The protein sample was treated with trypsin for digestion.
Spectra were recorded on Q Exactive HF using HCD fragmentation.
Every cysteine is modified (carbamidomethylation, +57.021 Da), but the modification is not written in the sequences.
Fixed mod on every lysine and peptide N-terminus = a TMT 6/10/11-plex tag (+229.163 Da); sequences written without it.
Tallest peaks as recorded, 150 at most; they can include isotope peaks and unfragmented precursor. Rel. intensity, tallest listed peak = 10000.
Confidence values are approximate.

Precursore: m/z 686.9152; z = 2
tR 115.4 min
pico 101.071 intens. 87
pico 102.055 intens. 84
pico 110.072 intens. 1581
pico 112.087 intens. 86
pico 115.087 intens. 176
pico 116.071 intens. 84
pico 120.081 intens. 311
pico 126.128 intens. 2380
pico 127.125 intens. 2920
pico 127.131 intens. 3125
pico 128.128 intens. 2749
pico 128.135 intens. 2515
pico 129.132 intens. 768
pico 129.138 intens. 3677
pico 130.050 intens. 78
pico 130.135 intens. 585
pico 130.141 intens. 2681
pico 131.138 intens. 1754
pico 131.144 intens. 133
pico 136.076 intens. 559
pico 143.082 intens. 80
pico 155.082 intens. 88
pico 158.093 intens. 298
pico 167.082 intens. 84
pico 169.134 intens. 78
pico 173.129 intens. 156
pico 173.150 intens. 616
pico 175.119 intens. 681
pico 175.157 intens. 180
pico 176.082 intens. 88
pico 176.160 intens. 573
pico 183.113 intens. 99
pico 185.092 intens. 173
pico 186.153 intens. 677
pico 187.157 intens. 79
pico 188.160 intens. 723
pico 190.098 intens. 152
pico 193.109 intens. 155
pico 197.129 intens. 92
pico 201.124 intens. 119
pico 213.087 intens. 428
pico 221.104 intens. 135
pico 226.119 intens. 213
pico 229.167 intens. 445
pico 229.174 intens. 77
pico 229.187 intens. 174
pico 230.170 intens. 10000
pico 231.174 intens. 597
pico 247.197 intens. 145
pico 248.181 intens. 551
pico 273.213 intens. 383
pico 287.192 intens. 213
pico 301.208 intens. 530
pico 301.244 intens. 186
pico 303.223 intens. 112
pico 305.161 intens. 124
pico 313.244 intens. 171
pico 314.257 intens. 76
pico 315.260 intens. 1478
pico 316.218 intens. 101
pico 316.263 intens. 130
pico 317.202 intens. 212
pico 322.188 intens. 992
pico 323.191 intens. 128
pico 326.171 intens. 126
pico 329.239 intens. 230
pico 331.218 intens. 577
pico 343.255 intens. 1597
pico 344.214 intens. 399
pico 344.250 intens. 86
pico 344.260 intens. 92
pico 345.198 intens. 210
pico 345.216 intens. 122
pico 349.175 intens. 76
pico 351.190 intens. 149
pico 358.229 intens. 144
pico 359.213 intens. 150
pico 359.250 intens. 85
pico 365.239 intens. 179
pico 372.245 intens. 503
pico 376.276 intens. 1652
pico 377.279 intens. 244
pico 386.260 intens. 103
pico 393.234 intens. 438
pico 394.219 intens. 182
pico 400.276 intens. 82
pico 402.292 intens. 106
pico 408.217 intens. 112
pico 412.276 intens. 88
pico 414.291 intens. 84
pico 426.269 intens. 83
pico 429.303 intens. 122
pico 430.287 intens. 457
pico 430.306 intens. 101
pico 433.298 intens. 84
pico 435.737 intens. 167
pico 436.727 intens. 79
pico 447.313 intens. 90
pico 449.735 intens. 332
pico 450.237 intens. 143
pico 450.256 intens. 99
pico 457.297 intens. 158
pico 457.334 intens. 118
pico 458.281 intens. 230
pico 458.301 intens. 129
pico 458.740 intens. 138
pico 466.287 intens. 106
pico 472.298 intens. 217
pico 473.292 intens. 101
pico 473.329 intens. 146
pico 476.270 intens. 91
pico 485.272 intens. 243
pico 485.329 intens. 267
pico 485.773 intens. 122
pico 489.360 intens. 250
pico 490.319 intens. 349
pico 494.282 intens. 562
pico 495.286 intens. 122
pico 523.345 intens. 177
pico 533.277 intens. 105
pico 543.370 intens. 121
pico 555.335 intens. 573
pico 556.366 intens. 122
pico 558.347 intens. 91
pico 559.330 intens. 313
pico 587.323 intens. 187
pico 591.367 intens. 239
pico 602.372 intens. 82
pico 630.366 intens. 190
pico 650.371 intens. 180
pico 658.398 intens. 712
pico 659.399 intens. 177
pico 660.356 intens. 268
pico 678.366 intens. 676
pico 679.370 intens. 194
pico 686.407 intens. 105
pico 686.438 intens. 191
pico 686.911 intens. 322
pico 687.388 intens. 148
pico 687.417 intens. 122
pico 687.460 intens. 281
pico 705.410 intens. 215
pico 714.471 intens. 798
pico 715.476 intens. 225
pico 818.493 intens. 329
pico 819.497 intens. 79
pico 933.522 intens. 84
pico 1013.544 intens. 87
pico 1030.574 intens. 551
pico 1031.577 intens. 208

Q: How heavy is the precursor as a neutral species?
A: 1371.816 Da. Working: subtract the proton mass 1.00728 from the m/z, then multiply by 2.

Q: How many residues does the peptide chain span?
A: 8 residues in total.

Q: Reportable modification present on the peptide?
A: Modifications to report: none.

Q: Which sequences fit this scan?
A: LPDLNTNK (0.98)

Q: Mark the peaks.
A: {"126.128": "reporter", "127.125": "reporter", "127.131": "reporter", "128.128": "reporter", "128.135": "reporter", "129.132": "reporter", "129.138": "reporter", "130.135": "reporter", "130.141": "reporter", "131.138": "reporter", "131.144": "reporter", "230.170": "intact tag", "231.174": "intact tag isotope", "315.260": "a1", "316.263": "a1 isotope", "343.255": "b1", "344.260": "b1 isotope", "359.250": "y1-NH3", "376.276": "y1", "377.279": "y1 isotope", "473.292": "y2-NH3", "490.319": "y2", "555.335": "b3", "591.367": "y3", "686.911": "p++", "687.417": "p++ isotope", "705.410": "y4", "818.493": "y5", "819.497": "y5 isotope", "933.522": "y6", "1013.544": "y7-NH3", "1030.574": "y7", "1031.577": "y7 isotope"}

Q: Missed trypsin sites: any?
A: Count: 0.

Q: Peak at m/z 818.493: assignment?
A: Ion: y5. m/z: 818.493. Corresponds to the last 5 residues (LNTNK), charge 1+.

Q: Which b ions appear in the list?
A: b1 and b3.

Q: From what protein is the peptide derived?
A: 50S ribosomal protein L11, chloroplastic (EHUX00137_LOCUS15802, R1FXR7), residues 161 to 168.